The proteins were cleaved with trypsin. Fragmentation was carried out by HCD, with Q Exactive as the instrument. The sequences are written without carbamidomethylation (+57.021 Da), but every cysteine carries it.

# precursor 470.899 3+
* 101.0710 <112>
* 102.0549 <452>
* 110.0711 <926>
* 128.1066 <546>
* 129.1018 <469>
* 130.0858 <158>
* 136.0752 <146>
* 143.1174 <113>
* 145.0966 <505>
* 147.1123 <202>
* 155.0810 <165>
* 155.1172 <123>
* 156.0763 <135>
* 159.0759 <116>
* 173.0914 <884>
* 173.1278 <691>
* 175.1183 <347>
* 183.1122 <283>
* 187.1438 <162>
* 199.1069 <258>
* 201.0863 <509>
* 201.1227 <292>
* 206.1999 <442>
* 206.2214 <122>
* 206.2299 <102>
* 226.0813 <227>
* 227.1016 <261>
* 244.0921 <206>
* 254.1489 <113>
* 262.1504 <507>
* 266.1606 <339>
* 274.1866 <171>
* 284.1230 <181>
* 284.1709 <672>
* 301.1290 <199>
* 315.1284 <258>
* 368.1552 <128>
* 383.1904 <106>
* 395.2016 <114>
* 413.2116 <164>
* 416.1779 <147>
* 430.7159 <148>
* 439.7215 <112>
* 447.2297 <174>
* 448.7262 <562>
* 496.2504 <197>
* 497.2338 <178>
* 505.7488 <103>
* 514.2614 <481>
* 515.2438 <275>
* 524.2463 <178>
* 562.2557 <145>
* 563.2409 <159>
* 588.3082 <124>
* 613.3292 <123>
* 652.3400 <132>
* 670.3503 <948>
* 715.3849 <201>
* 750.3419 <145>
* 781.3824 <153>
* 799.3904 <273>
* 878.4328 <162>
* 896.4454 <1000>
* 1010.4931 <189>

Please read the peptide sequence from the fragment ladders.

At charge 3+, a precursor m/z of 470.899 gives a neutral mass of 1409.675 Da.

The y-ion series, read from the C-terminus, with a start of 19.018 (water plus a proton):
y1 147.1123: +128.0945 = K
y2 284.1709: +137.0586 = H
y3 413.2116: +129.0407 = E
y4 514.2614: +101.0498 = T
y5 613.3292: +99.0678 = V
y6 670.3503: +57.0211 = G
y7 799.3904: +129.0401 = E
y8 896.4454: +97.0550 = P
y9 1010.4931: +114.0477 = N
End of the y ladder to MH+: 400.19 = residues left unassigned

b series, N-terminal end first, starting from the mass of a proton (1.007):
b2 201.1227: +200.1154 = tentatively L/I + S, or T + V, order unknown
b ion 515.2438: +314.1211 = tentatively Q + W, order unknown

Across the two ladders, b 201.1227 to the complement of y 1010.4931: 200.07 = tentatively A + E, order unknown

Partial sequence: <gap 200.1154><gap 200.07>NPEGVTEHK.

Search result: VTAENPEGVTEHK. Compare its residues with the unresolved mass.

200.1154 Da is VT, whose residues add up to 200.116.
200.07 Da is AE, whose residues add up to 200.080.
The whole peptide comes to 1409.679 Da, against 1409.675 measured.

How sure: 99%
Explained peaks: 102.05 [Imm-E], 110.07 [Imm-H], 129.10 [y1-18], 130.09 [y1-17], 145.10 [TA-28 internal], 147.11 [y1], 155.08 [TA-18 internal], 173.09 [TA internal], 173.13 [a2], 183.11 [b2-18], 199.11 [PE-28 internal], 201.09 [AE internal], 201.12 [b2], 226.08 [EN-18 internal], 227.10 [PE internal], 244.09 [EN internal], 254.15 [b3-18], 266.16 [y2-18], 284.12 [PEG internal], 284.17 [y2], 315.13 [AEN internal], 368.16 [TEH internal], 383.19 [b4-18], 395.20 [y3-18], 413.21 [y3], 416.18 [TAEN internal], 439.72 [y8-18^2], 448.73 [y8^2], 496.25 [y4-18], 497.23 [b5-18], 505.75 [y9^2], 514.26 [y4], 515.24 [b5], 613.33 [y5], 652.34 [y6-18], 670.35 [y6], 781.38 [y7-18], 799.39 [y7], 878.43 [y8-18], 896.45 [y8], 1010.49 [y9]